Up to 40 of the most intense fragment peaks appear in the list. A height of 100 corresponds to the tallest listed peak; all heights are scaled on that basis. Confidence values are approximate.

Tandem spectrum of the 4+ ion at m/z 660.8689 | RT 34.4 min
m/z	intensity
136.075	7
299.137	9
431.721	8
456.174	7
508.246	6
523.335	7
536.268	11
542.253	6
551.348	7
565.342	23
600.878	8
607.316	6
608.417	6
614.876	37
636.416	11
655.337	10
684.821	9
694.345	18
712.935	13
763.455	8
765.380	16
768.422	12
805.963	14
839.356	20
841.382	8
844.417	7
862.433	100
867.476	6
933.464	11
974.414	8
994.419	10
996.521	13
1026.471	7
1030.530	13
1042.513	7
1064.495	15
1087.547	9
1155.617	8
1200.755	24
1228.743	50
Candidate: RPGNKPIPGLVVPVEGPAPASVGEFR (good)
Calculated mass: 2639.4548 Da
Bond coverage: 12 of 25
Order not shown by the fragments: R1-I7, P8-V11, P13-V14, G23-R26
Interpreted peaks:
| m/z | ion |
|---|---|
| 431.721 | y(8)++ |
| 508.246 | y(4)+ |
| 565.342 | b(11)++ |
| 607.316 | y(5)+ |
| 614.876 | b(12)++ |
| 694.345 | y(6)+ |
| 712.935 | b(14)++ |
| 763.455 | b(7)+ |
| 765.380 | y(7)+ |
| 805.963 | b(16)++ |
| 844.417 | y(8)-H2O+ |
| 862.433 | y(8)+ |
| 933.464 | y(9)+ |
| 1030.530 | y(10)+ |
| 1087.547 | y(11)+ |
| 1200.755 | a(12)+ |
| 1228.743 | b(12)+ |

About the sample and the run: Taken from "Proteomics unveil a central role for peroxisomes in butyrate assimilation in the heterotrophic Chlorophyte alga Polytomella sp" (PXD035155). The sample was taken from Polytomella sp. SAG 198.80. Experimental condition: strain: SAG 198.80; material: cells; medium: HAP medium with acetate (1 gC/L); time: exponential growth phase. The protease here was trypsin. The data come from Q Exactive HF.